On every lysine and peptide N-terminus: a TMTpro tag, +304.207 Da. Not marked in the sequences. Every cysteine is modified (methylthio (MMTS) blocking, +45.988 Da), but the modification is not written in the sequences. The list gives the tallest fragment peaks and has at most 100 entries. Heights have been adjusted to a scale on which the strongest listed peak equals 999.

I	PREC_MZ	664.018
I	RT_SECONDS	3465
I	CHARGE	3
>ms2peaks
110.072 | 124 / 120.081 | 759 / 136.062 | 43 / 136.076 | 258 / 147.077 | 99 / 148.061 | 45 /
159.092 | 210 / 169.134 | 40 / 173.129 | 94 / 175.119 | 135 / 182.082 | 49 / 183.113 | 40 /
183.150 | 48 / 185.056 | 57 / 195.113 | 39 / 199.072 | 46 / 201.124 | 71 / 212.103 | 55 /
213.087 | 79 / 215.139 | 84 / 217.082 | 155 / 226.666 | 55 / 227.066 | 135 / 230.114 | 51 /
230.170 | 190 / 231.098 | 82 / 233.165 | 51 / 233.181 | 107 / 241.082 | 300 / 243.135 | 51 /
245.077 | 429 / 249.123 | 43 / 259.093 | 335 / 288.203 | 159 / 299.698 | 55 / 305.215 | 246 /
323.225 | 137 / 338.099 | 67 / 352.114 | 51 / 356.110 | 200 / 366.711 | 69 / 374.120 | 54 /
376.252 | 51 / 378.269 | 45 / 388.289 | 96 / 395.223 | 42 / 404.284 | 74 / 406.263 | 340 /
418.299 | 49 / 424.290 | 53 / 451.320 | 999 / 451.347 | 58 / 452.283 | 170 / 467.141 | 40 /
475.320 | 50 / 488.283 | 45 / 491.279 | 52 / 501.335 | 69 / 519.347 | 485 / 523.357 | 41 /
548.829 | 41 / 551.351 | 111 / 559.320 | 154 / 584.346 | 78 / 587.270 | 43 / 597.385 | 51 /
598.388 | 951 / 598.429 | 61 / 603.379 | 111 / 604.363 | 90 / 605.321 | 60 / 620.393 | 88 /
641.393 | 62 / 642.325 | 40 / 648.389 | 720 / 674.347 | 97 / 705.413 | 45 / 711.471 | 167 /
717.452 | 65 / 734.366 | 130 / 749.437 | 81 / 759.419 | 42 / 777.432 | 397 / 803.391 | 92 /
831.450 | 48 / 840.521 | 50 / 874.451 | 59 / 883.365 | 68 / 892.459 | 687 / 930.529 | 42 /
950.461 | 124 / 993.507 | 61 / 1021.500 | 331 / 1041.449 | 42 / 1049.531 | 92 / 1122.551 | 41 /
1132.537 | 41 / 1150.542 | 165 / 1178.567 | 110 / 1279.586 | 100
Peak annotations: 120.081 -> F immonium | 215.139 -> LE-CO internal | 217.082 -> ED-CO internal | 227.066 -> ED-H2O internal | 231.098 -> EE-CO internal | 241.082 -> EE-H2O internal | 243.135 -> LE internal | 245.077 -> ED internal | 259.093 -> EE internal | 299.698 -> y2 2+ | 305.215 -> whole tag | 356.110 -> EED-H2O internal | 374.120 -> EED internal | 378.269 -> a1 | 406.263 -> b1 | 451.320 -> y1 | 501.335 -> b2-H2O | 519.347 -> b2 | 598.388 -> y2 | 620.393 -> a3 | 648.389 -> b3 | 711.471 -> y3 | 749.437 -> a4 | 759.419 -> b4-H2O | 777.432 -> b4 | 840.521 -> y4 | 874.451 -> b5-H2O | 892.459 -> b5 | 993.507 -> a6 | 1021.500 -> b6 | 1122.551 -> a7 | 1132.537 -> b7-H2O | 1150.542 -> b7 | 1279.586 -> b8
Sequence: TLEEDEEELFK
Reliability: 0.99
Mods: only the fixed ones | Chemical formula: C76[13C]14H142N14[15N]4O31 | Calculated monoisotopic mass: 1989.0439 Da | Bond coverage: 10 of 10 | Protein match: Ran-specific GTPase-activating protein (RANBP1, P43487) | Position in protein: 40-50 | Observed mass: 1989.032 Da

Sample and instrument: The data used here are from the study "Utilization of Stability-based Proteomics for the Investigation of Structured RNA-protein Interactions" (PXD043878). Taxonomy: Homo sapiens. The sample: strain: LNCaP; material: nuclear lysate. Proteolysis: trypsin. Fragmentation: HCD; instrument: Orbitrap Exploris 480.